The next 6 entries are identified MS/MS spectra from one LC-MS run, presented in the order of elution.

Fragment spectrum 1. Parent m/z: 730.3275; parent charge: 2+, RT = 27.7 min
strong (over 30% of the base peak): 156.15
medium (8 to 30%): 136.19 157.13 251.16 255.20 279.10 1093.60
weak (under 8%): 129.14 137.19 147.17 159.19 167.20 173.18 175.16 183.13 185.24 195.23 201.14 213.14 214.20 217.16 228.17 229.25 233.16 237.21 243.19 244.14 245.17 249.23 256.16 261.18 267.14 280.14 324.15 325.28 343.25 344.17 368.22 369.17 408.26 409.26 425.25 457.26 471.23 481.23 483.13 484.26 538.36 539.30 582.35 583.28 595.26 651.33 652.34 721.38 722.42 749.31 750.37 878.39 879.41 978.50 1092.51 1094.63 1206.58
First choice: YDEFGHEVDLVH
Probability correct: 0.99
Theoretical neutral mass: 1458.6416 Da; Protein: Hexamerin 70b (Hex70b, Q6J4Q1); Species: Apis mellifera; Cleavage: one end was not made by the enzyme
What each peak is:
156.15 y1
255.20 y2
368.22 y3
582.35 y5
279.10 b2
408.26 b3
749.31 b6
878.39 b7
1092.51 b9
237.21 y2-H2O
261.18 b2-H2O
251.16 a2

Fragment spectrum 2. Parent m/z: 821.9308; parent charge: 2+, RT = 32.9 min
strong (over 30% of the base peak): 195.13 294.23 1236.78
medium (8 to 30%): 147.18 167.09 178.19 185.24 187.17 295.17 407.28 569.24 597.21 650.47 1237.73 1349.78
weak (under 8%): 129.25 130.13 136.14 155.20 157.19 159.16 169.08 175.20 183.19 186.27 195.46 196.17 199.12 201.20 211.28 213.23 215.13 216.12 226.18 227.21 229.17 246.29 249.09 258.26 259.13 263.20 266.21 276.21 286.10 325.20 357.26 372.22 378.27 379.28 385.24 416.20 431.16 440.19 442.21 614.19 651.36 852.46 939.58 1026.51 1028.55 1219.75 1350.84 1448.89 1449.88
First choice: GHVLPISSSDGGFLTR
Probability correct: 0.99
Theoretical neutral mass: 1641.8475 Da; Protein: 3-ketoacyl-CoA thiolase, mitochondrial (408291, A0A7M7R2I6); Species: Apis mellifera; Cleavage: one end was not made by the enzyme
What each peak is:
175.20 y1
650.47 y6
852.46 y8
939.58 y9
1026.51 y10
1236.78 y12
1349.78 y13
1448.89 y14
195.13 b2
294.23 b3
407.28 b4
157.19 y1-H2O
258.26 y2-H2O
372.22 y3-NH3
1219.75 y12-NH3
178.19 b2-NH3
167.09 a2
266.21 a3
651.36 y6 13C
1237.73 y12 13C
1350.84 y13 13C
1449.88 y14 13C

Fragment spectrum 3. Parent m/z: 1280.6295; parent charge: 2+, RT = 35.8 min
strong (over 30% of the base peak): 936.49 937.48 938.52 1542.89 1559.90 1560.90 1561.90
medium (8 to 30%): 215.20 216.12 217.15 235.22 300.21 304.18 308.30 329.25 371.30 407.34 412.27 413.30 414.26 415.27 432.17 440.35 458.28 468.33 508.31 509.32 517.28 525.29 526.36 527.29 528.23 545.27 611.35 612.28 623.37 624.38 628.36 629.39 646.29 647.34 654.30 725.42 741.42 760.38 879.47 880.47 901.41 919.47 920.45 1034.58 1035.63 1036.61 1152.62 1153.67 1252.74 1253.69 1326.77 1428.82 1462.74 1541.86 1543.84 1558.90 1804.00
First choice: LTSESQISGVPPIVTDGPGAEGPHTN
Probability correct: 0.90
Theoretical neutral mass: 2559.2453 Da; Protein: Chitinase-like protein EN03 isoform X1 (LOC413324, A0A7M7IRR6); Species: Apis mellifera; Cleavage: one end was not made by the enzyme
What each peak is:
371.30 y3
468.33 y4
525.29 y5
654.30 y6
725.42 y7
879.47 y9
936.49 y10
1152.62 y12
1558.90 y16
901.41 y19²⁺
215.20 b2
646.29 b6
216.12 y2-H2O
217.15 y2-NH3
508.31 y5-NH3
919.47 y10-NH3
413.30 b4-H2O
414.26 b4-NH3
628.36 b6-H2O
629.39 b6-NH3
741.42 b7-H2O
647.34 b6 13C
920.45 y10-NH3 13C

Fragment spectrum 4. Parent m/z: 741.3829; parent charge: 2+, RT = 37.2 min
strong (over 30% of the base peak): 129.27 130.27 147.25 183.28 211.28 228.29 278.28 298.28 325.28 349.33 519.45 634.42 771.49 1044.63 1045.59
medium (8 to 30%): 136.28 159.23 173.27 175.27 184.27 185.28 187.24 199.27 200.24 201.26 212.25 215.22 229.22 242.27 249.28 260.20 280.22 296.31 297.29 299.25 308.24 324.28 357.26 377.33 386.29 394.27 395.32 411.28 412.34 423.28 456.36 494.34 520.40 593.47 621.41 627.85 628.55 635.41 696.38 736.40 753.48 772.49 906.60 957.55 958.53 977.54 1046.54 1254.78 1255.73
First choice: INPLSWHN[Deamidated]GIAMK
Probability correct: 0.98
Theoretical neutral mass: 1480.7497 Da; Protein: Hemocytin isoform X1 (LOC411597, A0A7M7GRN2); Species: Apis mellifera
What each peak is:
147.25 y1
278.28 y2
349.33 y3
519.45 y5
634.42 y6
771.49 y7
386.29 y7²⁺
957.55 y8
1044.63 y9
1254.78 y11
627.85 y11²⁺
228.29 b2
325.28 b3
129.27 y1-H2O
260.20 y2-H2O
211.28 b2-NH3
308.24 b3-NH3
200.24 a2
297.29 a3
159.23 immonium W
520.40 y5 13C
635.41 y6 13C
772.49 y7 13C
958.53 y8 13C
1045.59 y9 13C
1255.73 y11 13C

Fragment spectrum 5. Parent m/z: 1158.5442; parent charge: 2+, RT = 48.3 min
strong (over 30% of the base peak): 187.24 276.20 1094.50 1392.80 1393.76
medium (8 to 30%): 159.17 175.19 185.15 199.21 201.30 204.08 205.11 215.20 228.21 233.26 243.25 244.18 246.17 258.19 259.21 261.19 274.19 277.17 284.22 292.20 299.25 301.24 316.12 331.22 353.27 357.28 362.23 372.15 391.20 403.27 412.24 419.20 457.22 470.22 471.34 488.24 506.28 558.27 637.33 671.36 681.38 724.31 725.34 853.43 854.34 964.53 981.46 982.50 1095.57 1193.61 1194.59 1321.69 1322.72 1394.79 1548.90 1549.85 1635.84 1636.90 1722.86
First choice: TIFGSSSSGVAQVIQESMDDTR via the M+1 peak
Probability correct: 0.99
Theoretical neutral mass: 2314.0747 Da; Protein: Nucleoprotein TPR (LOC412508, A0A7M7GU02); Species: Apis mellifera
What each peak is:
175.19 y1
276.20 y2
391.20 y3
637.33 y5
724.31 y6
853.43 y7
981.46 y8
1094.50 y9
1193.61 y10
1321.69 y11
1392.80 y12
1548.90 y14
1635.84 y15
1722.86 y16
215.20 b2
362.23 b3
419.20 b4
258.19 y2-H2O
187.24 a2
488.24 y4-H2O or b5-H2O
506.28 y4 or b5
725.34 y6 13C
854.34 y7 13C
982.50 y8 13C
1095.57 y9 13C
1194.59 y10 13C
1322.72 y11 13C
1393.76 y12 13C
1549.85 y14 13C
1636.90 y15 13C

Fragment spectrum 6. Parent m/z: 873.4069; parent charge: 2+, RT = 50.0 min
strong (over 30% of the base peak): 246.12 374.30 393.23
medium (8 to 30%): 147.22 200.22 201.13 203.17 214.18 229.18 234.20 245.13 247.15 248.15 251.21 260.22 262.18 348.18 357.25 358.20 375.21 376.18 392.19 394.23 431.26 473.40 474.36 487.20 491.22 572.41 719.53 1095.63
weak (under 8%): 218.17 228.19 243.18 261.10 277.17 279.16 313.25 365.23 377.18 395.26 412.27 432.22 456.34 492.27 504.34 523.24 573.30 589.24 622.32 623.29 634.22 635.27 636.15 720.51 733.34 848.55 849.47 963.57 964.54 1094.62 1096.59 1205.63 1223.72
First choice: MNFMQMDEFVVNLK
Probability correct: 0.99
Theoretical neutral mass: 1744.7987 Da; Protein: Hexamerin 70b (Hex70b, Q6J4Q1); Species: Apis mellifera; Cleavage: one end was not made by the enzyme
What each peak is:
147.22 y1
260.22 y2
374.30 y3
473.40 y4
572.41 y5
719.53 y6
848.55 y7
963.57 y8
1094.62 y9
246.12 b2
393.23 b3
243.18 y2-NH3
357.25 y3-NH3
456.34 y4-NH3
1205.63 y10-NH3
228.19 b2-H2O
229.18 b2-NH3
376.18 b3-NH3
634.22 b5-H2O
218.17 a2
365.23 a3
377.18 b3-NH3 13C
394.23 b3 13C
573.30 y5 13C
720.51 y6 13C

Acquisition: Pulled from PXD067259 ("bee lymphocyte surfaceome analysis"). The sample analysed here came from Apis mellifera. Hemolymph hemocytes pelleted, washed with EDTA-DPBS or EDTA-ABC, cell-surface shaving with trypsin 1 h at 37°C, supernatant further digested 16 h, Omix tip cleanup; nano LC (uPAC column) on Orbitrap Exploris 240, 60 min DDA shotgun. Conditions of this sample: material: hemocytes; extract: cell-surface tryptic shaving peptides. Cleaved with trypsin. The instrument was Orbitrap Exploris 240, and the fragmentation method was HCD. MS2 resolution: low (0.5 m/z tolerance).